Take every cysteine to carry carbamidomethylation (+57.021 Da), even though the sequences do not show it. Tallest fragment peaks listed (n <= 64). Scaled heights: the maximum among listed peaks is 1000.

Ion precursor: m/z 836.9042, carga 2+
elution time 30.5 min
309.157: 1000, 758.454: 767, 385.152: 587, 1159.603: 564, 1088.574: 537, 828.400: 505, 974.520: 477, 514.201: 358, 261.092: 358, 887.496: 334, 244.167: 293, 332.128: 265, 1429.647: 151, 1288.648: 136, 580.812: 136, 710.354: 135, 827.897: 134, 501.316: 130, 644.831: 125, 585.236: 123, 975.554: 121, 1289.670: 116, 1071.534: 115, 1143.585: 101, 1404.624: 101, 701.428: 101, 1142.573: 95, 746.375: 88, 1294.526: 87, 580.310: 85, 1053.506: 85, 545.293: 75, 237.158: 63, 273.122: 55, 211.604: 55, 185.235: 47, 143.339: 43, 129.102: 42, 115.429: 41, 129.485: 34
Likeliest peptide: (pyro)-QAAMEANSEGSLTRPK, 99%
Modifications: cyclisation to pyroglutamate on the N-terminus; Monoisotopic mass: 1671.7886 Da; Precursor mass error: +3.1 ppm; Bonds covered: 10 of 15; Source protein: Complexin-1 (CPLX1, O14810); Protein positions: 83-98; Order taken from the database: Q1-A3, S11-L12, T13-R14, P15-K16
Interpreted peaks:
309.157: 1000 (?), 758.454: 767 (y7), 385.152: 587 (b4), 1159.603: 564 (y11), 1088.574: 537 (y10), 828.400: 505 (parent-NH3^2), 974.520: 477 (y9), 514.201: 358 (b5), 261.092: 358 (ME internal), 887.496: 334 (y8), 244.167: 293 (y2), 332.128: 265 (AME internal), 1429.647: 151 (b14), 1288.648: 136 (y12), 580.812: 136 (?), 710.354: 135 (y13^2), 827.897: 134 (parent-H2O^2), 501.316: 130 (y4), 644.831: 125 (y12^2), 585.236: 123 (b6), 975.554: 121 (?), 1289.670: 116 (?), 1071.534: 115 (y10-NH3), 1143.585: 101 (y11-NH3+i), 1404.624: 101 (?), 701.428: 101 (y6), 1142.573: 95 (y11-NH3), 746.375: 88 (?), 1294.526: 87 (?), 580.310: 85 (y11^2), 1053.506: 85 (?), 545.293: 75 (?), 237.158: 63 (?), 273.122: 55 (ANS internal), 211.604: 55 (?), 185.235: 47 (?), 143.339: 43 (?), 129.102: 42 (y1-H2O), 115.429: 41 (?), 129.485: 34 (?)

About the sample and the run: The biological material was derived from Homo sapiens. Frag. method: HCD.